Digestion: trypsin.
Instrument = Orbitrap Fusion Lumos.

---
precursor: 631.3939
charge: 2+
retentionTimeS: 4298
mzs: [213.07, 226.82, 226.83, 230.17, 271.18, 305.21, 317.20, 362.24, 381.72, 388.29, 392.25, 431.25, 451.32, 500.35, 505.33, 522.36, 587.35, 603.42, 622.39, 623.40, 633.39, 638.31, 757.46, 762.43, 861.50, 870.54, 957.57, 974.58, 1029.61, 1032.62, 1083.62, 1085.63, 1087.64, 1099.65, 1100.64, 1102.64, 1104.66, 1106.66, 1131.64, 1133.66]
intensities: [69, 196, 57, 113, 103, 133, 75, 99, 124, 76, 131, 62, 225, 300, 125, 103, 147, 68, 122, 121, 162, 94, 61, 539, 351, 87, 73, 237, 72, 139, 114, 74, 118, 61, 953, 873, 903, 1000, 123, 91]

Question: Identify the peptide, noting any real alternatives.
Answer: [TMTpro]-SLQEVLLR (99%)

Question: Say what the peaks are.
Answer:
m/z 271.18: y2-NH3
m/z 305.21: tag ion
m/z 392.25: b1
m/z 500.35: y4
m/z 505.33: b2
m/z 622.39: prec-H2O++
m/z 633.39: b3
m/z 757.46: y6
m/z 762.43: b4
m/z 861.50: b5
m/z 870.54: y7
m/z 974.58: b6

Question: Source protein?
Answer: JmjC domain-containing protein (yxbC, Q6MH74), residues 249 to 256.

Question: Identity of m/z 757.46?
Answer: The identity of the m/z 757.46 peak is y6: the last 6 residues (QEVLLR), charge 1+.

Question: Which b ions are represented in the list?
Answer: b1, b2, b3, b4, b5 and b6.

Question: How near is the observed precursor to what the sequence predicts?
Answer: Since the calculated m/z is 631.3936, the error works out to +0.5 ppm.